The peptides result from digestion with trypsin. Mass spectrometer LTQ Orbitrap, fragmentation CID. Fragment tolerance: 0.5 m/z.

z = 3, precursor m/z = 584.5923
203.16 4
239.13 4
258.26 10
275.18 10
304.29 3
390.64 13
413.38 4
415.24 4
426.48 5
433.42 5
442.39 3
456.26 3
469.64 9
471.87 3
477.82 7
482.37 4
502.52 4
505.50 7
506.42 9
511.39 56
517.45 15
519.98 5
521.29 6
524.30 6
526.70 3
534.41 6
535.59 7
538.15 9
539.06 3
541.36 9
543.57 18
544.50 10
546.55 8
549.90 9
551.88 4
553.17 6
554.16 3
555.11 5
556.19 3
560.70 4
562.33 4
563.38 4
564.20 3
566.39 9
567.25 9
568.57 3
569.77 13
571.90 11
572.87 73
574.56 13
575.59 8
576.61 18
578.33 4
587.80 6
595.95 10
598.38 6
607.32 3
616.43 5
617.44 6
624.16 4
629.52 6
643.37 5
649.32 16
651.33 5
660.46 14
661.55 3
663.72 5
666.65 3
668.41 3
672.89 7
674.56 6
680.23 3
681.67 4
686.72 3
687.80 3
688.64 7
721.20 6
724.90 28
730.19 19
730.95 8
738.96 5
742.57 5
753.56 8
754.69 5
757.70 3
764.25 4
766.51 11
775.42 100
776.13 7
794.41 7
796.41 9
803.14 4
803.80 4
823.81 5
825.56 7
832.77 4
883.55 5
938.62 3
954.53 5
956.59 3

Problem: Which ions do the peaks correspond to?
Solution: 203.16 (b2); 258.26 (y2-NH3); 275.18 (y2); 511.39 (y14-H2O 3+); 517.45 (y14 3+); 521.29 (y4); 562.33 (b5); 578.33 (y5); 595.95 (y11 2+); 649.32 (y6); 660.46 (y12 2+); 724.90 (y13 2+); 766.51 (y14-H2O 2+); 775.42 (y14 2+); 796.41 (y7); 883.55 (y8); 954.53 (y9)

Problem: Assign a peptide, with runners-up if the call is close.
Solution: SDTEEVHASFAGMDQK (high)

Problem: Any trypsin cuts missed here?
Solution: None.

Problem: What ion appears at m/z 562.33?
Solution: For m/z 562.33, the assignment is b5: the first 5 residues (SDTEE), charge 1+.

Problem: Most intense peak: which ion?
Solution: The ion observed at m/z 775.42 is y14 2+. It represents the last 14 residues (TEEVHASFAGMDQK), charge 2+.

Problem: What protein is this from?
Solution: DUF2125 domain-containing protein (EHI47_15005, A0A444I1G6, Rhizobium leguminosarum), residues 158 to 173 (not unique: other genes encoding it, 7).